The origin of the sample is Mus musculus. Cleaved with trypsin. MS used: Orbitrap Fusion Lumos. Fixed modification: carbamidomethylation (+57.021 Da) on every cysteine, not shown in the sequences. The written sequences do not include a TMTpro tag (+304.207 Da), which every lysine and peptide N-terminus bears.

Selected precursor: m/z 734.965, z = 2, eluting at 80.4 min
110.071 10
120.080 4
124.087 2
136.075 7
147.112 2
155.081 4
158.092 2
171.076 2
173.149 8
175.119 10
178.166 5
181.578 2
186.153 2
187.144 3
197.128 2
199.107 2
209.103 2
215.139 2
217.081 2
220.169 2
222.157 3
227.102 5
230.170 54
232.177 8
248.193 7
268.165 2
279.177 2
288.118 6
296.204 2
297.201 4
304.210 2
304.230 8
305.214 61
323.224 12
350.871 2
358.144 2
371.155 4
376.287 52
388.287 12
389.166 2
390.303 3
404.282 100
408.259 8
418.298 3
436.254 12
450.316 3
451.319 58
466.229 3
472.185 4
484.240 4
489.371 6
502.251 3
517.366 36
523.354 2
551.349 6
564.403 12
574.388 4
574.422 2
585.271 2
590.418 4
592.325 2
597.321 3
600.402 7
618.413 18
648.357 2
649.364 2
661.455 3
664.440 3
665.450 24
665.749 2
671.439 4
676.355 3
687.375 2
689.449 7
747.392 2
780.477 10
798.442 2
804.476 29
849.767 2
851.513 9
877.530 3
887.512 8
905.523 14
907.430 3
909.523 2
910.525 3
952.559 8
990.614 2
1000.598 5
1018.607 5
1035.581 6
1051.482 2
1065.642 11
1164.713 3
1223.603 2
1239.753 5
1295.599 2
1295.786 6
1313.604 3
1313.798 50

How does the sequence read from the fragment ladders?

Given a precursor m/z of 734.965 and a charge of 2+, the neutral mass equals 1467.915 Da.

y series, read from the C-terminus, starting from water plus a proton (19.018):
y1 451.319: +432.301 = K(+304.21)
y2 564.403: +113.084 = L/I
y3 665.450: +101.047 = T
y4 780.477: +115.027 = D
y5 851.513: +71.036 = A
y6 952.559: +101.046 = T
y7 1065.642: +113.083 = L/I
Delta (MH+ - last y): 403.28 = V with the terminal +304.21

Start at 1.007 (a proton) and follow the b series from the N-terminus:
b1 404.282: +403.275 = V with the terminal +304.21
b2 517.366: +113.084 = L/I
b3 618.413: +101.047 = T
b4 689.449: +71.036 = A
b5 804.476: +115.027 = D
b6 905.523: +101.047 = T
b7 1018.607: +113.084 = L/I
Delta mass, final b ion to full peptide (MH+ minus water): 432.31 = K(+304.21)

Assigned peptide VLTADTLK, theoretical mass 1467.916 Da. The steps do not tell L from I, so the letters chosen there are not shown by the ladders.

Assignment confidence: near certain, 99%
Peak annotations: int. LT-CO = 187.144, int. LT-H2O = 197.128, int. LT = 215.139, int. DT = 217.081, int. TAD = 288.118, whole tag = 305.214, a1 = 376.287, int. TADT = 389.166, b1 = 404.282, y1 = 451.319, a2 = 489.371, b2 = 517.366, y2 = 564.403, a3 = 590.418, b3-H2O = 600.402, b3 = 618.413, a4 = 661.455, y3 = 665.450, b4-H2O = 671.439, b4 = 689.449, y4 = 780.477, b5 = 804.476, y5 = 851.513, a6 = 877.530, b6-H2O = 887.512, b6 = 905.523, y6 = 952.559, a7 = 990.614, b7-H2O = 1000.598, b7 = 1018.607, y7 = 1065.642